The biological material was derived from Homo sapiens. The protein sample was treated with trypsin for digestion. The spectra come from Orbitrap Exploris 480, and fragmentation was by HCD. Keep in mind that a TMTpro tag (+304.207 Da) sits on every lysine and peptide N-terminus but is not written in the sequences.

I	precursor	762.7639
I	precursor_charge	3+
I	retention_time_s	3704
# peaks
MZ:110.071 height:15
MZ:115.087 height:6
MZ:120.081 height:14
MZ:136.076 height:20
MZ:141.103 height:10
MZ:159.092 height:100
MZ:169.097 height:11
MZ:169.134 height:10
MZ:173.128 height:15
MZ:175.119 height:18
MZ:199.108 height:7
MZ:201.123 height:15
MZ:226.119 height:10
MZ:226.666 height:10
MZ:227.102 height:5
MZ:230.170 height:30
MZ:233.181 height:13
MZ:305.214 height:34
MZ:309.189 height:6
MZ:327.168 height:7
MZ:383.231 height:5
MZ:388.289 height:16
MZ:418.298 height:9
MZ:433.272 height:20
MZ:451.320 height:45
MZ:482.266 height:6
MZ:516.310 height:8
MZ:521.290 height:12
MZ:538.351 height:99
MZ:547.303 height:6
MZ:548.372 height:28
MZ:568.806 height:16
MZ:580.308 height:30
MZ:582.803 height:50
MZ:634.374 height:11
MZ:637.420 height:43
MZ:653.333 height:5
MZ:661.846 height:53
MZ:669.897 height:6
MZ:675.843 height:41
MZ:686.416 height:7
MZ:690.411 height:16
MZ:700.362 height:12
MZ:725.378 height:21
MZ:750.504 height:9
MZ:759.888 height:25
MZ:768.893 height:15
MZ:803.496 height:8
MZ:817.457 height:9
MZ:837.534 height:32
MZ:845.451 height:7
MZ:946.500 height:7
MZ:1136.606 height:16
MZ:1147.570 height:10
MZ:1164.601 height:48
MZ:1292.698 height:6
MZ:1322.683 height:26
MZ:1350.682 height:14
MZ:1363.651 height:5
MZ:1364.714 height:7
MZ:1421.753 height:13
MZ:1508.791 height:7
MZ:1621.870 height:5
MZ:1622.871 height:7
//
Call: LREMESNWVSLVSK, probability 0.99
Modified residues: only the fixed ones
Precursor error: -0.0 ppm
Matched intensity: 58%
Bonds covered: 9 of 13
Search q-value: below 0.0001
From protein: Pre-mRNA-splicing factor SPF27 (BCAS2, O75934)
Organism: Homo sapiens
Marked peaks:
- y1, 451.320
- y2, 538.351
- y3, 637.420
- y4, 750.504
- y5, 837.534
- b1, 418.298
- b5++, 482.266
- b7, 1164.601
- b7++, 582.803
- b8, 1350.682
- b8++, 675.843
- b9++, 725.378
- b10++, 768.893
- b3-NH3, 686.416
- b4-NH3, 817.457
- b5-NH3, 946.500
- b7-NH3, 1147.570
- b10-H2O++, 759.888
- a7, 1136.606
- a8, 1322.683
- int. SL-CO, 173.128
- int. SL, 201.123
- imm. W, 159.092
- whole tag, 305.214